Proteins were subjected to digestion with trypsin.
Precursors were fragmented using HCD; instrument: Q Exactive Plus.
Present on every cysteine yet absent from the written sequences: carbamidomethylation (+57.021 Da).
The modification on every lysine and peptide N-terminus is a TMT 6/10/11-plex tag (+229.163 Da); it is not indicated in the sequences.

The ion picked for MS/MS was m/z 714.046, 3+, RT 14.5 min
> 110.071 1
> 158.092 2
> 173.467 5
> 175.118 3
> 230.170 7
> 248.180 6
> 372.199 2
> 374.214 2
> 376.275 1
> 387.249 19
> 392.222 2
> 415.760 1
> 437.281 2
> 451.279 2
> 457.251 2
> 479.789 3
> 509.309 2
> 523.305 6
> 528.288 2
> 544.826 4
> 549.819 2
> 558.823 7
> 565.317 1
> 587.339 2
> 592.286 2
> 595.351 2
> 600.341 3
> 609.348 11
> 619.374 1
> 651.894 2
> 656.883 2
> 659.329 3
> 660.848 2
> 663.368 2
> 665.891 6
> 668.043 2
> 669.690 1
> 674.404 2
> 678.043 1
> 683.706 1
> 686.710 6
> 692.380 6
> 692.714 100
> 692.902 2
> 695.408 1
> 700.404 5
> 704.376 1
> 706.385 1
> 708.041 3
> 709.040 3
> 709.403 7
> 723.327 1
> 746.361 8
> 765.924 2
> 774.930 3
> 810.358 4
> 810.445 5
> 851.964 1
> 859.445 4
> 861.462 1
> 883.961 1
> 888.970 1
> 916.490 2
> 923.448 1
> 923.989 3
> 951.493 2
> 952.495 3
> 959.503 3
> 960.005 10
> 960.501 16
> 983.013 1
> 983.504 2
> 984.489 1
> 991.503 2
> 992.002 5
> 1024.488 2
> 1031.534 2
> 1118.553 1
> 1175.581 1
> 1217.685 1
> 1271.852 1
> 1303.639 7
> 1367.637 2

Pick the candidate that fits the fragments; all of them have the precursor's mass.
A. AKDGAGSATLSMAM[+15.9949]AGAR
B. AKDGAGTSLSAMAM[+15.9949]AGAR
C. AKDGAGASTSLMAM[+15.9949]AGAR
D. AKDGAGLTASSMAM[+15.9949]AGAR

A. b and y ions matched to peaks: 22 for A, 14 for B, 19 for C and 16 for D.

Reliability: 99%
Explained peaks: {"692.714": "prec-CH4SO 3+", "387.249": "b3 2+", "609.348": "b9 2+", "746.361": "y8-CH4SO", "230.170": "whole tag", "709.403": "b11 2+", "1303.639": "y15-CH4SO", "558.823": "b8 2+", "665.891": "b10 2+", "523.305": "b7 2+", "700.404": "b11-H2O 2+", "810.445": "b13 2+", "810.358": "y8", "859.445": "y9-CH4SO", "600.341": "b9-H2O 2+", "708.041": "prec-H2O 3+", "175.118": "y1", "479.789": "b6 2+", "774.930": "b12 2+", "659.329": "y7-CH4SO", "656.883": "b10-H2O 2+", "983.504": "b17 2+", "451.279": "b5 2+", "457.251": "y5-CH4SO", "1031.534": "y11-CH4SO", "1367.637": "y15", "528.288": "y6-CH4SO", "1024.488": "y10", "765.924": "b12-H2O 2+", "374.214": "y4", "158.092": "y1-NH3", "592.286": "y6", "549.819": "b8-H2O 2+", "1175.581": "y13-CH4SO", "923.448": "y9", "723.327": "y7", "1118.553": "y12-CH4SO", "415.760": "b4 2+", "883.961": "b14 2+", "1217.685": "b9"}